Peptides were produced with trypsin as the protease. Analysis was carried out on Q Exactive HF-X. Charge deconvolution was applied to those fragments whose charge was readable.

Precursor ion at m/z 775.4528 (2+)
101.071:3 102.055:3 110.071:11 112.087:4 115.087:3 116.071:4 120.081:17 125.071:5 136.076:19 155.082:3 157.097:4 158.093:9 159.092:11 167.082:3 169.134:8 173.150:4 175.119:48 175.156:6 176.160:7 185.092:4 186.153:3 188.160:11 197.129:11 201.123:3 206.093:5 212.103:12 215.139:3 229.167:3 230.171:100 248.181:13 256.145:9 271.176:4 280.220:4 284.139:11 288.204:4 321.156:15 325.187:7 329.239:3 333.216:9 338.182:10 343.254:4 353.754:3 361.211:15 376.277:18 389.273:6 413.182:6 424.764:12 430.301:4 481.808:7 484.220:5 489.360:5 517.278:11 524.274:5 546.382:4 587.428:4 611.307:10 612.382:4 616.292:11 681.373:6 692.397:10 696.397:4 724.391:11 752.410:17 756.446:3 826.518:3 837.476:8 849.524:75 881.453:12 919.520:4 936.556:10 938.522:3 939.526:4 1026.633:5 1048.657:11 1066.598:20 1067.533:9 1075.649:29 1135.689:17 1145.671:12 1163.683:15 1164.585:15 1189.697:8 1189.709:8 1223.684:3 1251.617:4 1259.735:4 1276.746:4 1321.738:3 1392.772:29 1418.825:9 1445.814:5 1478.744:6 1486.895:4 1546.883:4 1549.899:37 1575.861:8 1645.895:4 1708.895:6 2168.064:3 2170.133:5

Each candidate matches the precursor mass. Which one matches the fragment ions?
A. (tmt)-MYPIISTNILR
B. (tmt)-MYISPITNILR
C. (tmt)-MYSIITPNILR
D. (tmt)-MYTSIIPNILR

Final answer: C, (tmt)-MYSIITPNILR.

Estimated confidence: firm
Interpreted peaks: intact tag 230.171 | y1 175.119 | precursor 1549.899 | immonium Y 136.076 | b1 361.211 | b4 724.391 | b3 611.307 | y1-NH3 158.093 | a1 333.216 | b5 837.476 | y10 1189.697 | b2 524.274 | y9 1026.633 | immonium R-NH3 112.087 | y5 612.382 | b6 13C 939.526 | y2 288.204 | y2-NH3 271.176 | a4 696.397 | b6 938.522 | y7 826.518